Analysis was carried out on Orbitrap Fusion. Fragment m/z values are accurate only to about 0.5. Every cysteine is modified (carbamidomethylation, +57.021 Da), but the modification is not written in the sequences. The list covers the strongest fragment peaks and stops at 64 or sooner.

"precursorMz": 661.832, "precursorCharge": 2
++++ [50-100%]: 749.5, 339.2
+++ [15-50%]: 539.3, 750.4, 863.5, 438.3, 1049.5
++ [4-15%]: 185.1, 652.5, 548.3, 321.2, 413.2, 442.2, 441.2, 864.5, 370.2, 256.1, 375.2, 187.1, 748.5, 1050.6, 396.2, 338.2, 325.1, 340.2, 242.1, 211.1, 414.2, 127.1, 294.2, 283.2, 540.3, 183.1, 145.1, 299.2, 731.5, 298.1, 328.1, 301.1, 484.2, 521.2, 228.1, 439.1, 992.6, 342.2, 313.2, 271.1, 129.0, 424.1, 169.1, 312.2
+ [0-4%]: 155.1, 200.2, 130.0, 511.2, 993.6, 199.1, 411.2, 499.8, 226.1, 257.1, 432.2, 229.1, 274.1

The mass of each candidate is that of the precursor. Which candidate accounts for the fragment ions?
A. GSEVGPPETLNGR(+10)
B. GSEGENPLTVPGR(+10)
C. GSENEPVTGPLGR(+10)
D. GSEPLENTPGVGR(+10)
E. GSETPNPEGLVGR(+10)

Answer: B, GSEGENPLTVPGR(+10). Matches (b and y ions) = 5 for A, 14 for B, 5 for C, 7 for D and 8 for E.

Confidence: 0.99
Fragment annotation:
- y7, 749.5
- y3, 339.2
- y5, 539.3
- y7 isotope, 750.4
- y8, 863.5
- y4, 438.3
- y10, 1049.5
- y1, 185.1
- y6, 652.5
- y3-H2O, 321.2
- b5-H2O, 442.2
- y8 isotope, 864.5
- b3-H2O, 256.1
- y7 2+, 375.2
- y10 isotope, 1050.6
- y2, 242.1
- b2-H2O, 127.1
- y5 isotope, 540.3
- b2, 145.1
- y7-H2O, 731.5
- y5-H2O, 521.2
- y4 isotope, 439.1
- y9, 992.6
- b4-H2O, 313.2
- b3, 274.1